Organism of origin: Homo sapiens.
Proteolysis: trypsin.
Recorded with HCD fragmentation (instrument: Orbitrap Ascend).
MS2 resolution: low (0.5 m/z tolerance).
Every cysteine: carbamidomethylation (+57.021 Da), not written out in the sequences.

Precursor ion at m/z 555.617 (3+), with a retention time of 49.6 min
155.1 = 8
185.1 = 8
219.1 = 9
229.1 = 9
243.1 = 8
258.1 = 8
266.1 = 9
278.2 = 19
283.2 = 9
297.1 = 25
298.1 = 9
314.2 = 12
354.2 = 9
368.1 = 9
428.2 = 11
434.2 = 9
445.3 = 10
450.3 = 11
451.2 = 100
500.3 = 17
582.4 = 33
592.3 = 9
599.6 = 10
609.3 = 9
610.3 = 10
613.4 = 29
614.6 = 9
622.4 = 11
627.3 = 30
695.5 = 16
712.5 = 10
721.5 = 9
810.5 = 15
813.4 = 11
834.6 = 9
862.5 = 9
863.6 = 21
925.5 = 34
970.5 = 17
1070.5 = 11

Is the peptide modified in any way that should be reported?
Yes, it bears a heavy SILAC label on K15.

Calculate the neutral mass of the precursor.
Using (m/z − 1.00728) × 3, the mass is 1663.829 Da.

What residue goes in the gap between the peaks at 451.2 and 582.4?
The interval measures 131.2 and matches methionine (M), residue mass 131.0.

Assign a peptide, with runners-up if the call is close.
LEQGQAIDDLMPAQK[Label:13C(6)15N(2)], 99%

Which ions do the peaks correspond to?
451.2 is y4, 925.5 is y8, 582.4 is y5, 627.3 is b6, 970.5 is b9, 695.5 is y6, 810.5 is y7, 428.2 is b4, 610.3 is b6-NH3 or y11-H2O++, 283.2 is y2, 354.2 is y3 or b3-NH3, 609.3 is b6-H2O, 243.1 is b2, 155.1 is y1

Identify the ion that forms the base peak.
The ion at m/z 451.2 is y4, corresponding to the last 4 residues (PAQK), charge 1+.

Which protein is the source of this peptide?
Creatine kinase B-type (CKB, P12277), residues 367 to 381.

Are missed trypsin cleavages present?
It has none.